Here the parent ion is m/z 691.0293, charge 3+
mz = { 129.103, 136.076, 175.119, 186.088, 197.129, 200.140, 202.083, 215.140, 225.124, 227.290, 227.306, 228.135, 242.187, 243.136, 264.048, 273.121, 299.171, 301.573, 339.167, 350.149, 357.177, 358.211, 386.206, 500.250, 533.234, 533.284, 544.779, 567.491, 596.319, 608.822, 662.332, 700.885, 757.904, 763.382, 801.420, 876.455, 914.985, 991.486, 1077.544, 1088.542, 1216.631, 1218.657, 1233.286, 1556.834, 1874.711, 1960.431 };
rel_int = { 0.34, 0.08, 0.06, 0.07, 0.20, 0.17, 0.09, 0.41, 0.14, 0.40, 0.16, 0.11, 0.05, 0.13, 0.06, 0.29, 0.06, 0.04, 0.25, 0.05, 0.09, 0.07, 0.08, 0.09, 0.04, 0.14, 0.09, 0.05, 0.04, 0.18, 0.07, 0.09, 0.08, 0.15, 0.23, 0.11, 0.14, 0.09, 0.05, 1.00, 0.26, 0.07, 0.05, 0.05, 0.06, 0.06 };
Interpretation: ELNLSNAIKPDLTEWTAR, 99%
Mods: none | Calculated mass: 2070.0746 Da | Matched intensity: 70% | Precursor neutral mass: 2070.066 Da
Explained peaks:
y1 175.119
y4 533.284
y5 662.332
y6 763.382
y7 876.455
y8 991.486
y9 1088.542
y9++ 544.779
y10 1216.631
y10++ 608.822
y12++ 700.885
y13++ 757.904
y14++ 801.420
y16++ 914.985
b2 243.136
b3 357.177
b2-H2O 225.124
b3-H2O 339.167
a2 215.140
internal NA 186.088
internal LN-CO 200.140
internal SN 202.083
internal LN 228.135
internal IK 242.187
internal SNA 273.121
internal NAI 299.171
internal LSNA 386.206

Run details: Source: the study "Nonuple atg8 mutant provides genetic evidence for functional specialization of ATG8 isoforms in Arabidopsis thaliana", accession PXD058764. The sample derives from Arabidopsis thaliana. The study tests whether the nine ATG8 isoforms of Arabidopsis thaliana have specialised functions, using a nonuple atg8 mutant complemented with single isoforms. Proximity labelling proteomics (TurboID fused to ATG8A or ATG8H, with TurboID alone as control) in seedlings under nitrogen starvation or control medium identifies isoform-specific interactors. Recorded for this sample: strain: Col-0; material: seedlings, 7-day-old; extract: streptavidin pull-down of biotinylated proteins, on-bead trypsin digest. The sample was digested using trypsin. The instrument was Orbitrap Exploris 480, and the fragmentation method was HCD.